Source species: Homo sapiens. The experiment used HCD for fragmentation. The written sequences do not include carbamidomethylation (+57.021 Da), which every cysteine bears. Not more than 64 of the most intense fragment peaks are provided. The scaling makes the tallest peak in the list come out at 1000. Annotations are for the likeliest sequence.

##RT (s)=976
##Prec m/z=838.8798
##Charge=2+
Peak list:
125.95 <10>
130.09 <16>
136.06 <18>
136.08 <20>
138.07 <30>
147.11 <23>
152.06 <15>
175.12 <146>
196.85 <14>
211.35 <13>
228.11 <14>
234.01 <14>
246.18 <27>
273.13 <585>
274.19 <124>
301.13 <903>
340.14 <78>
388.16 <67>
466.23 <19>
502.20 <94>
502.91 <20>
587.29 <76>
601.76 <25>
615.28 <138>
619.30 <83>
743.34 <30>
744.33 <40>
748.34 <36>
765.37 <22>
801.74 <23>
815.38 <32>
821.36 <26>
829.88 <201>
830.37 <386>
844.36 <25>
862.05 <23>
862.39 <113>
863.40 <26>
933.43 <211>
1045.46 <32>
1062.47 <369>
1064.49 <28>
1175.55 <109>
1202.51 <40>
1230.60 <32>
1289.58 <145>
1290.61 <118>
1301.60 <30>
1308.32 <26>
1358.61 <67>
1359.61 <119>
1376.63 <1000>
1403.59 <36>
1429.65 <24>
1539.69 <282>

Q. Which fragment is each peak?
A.
  175.12 y1 +R
  274.19 y2 +V
  619.30 y5 +SEE
  748.34 y6 +E
  862.39 y7 +N
  933.43 y8 +A
  1062.47 y9 +E
  1175.55 y10 +I
  1289.58 y11 +N
  1376.63 y12 +S
  1539.69 y13 +Y
  301.13 b2 +HY
  388.16 b3 +S
  502.20 b4 +N
  615.28 b5 +I
  744.33 b6 +E
  815.38 b7 +A
  1403.59 b12
  1358.61 y12-H2O
  1359.61 y12-NH3
  273.13 a2
  587.29 a5
  829.88 p-H2O^2
  830.37 p-NH3^2
  136.08 Y immonium

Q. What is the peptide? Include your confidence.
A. HYSNIEANESEEVR
Assignment confidence: 99%
Not ruled out: n/a

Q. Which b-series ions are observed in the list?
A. b2, b3, b4, b5, b6, b7 and b12.

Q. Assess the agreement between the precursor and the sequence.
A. The expected m/z is 838.8792, making the error +0.7 ppm.

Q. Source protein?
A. Calpain small subunit 1 (CAPNS1, P04632), residues 86 to 99.

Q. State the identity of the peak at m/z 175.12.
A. That's y1 at m/z 175.12, in other words the last residue (R), charge 1+.